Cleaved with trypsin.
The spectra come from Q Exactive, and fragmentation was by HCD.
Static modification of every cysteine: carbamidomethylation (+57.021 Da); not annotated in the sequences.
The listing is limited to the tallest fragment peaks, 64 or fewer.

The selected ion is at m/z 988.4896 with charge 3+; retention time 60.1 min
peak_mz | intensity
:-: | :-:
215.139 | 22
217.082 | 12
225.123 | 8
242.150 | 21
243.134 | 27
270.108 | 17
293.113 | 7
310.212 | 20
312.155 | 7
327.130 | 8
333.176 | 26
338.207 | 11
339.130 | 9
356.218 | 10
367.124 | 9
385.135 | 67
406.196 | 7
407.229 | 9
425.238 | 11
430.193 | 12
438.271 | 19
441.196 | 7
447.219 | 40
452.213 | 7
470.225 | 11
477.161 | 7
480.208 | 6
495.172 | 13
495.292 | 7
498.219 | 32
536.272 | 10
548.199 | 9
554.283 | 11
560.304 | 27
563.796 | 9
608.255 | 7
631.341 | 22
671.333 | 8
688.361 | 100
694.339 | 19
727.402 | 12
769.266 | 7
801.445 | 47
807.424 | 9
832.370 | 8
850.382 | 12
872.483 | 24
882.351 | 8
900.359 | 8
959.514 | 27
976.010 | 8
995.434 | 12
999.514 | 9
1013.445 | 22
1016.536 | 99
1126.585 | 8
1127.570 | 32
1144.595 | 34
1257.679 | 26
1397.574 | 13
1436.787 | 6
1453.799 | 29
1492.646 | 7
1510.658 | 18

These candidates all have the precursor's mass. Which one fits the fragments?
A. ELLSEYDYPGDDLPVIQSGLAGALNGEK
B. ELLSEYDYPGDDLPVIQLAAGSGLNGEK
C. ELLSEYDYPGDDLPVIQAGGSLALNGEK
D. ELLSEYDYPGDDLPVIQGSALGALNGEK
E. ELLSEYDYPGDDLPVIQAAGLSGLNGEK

The answer is D. The b and y ion matches total 18 for A, 15 for B, 16 for C, 20 for D and 15 for E.

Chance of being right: 99%
Ions assigned:
- a2, 215.139
- int(SE), 217.082
- b2-H2O, 225.123
- int(IQ), 242.150
- b2, 243.134
- int(PGD), 270.108
- int(EY), 293.113
- int(LPV), 310.212
- y3, 333.176
- b3-H2O, 338.207
- b3, 356.218
- int(PGDD), 385.135
- b4-H2O, 425.238
- y4-NH3, 430.193
- int(PVIQ), 438.271
- int(DDLP), 441.196
- y4, 447.219
- int(SEYD), 495.172
- int(PVIQG), 495.292
- int(PGDDL), 498.219
- b5-H2O, 554.283
- y5, 560.304
- y12-H2O 2+, 563.796
- y6, 631.341
- y7-NH3, 671.333
- y7, 688.361
- y15 2+, 727.402
- y8, 801.445
- b7-H2O, 832.370
- b7, 850.382
- y9, 872.483
- y10, 959.514
- y20 2+, 976.010
- b8-H2O, 995.434
- y11-NH3, 999.514
- b8, 1013.445
- y11, 1016.536
- y12-H2O, 1126.585
- y12-NH3, 1127.570
- y12, 1144.595
- y13, 1257.679
- b12, 1397.574
- y15, 1453.799
- b13-H2O, 1492.646
- b13, 1510.658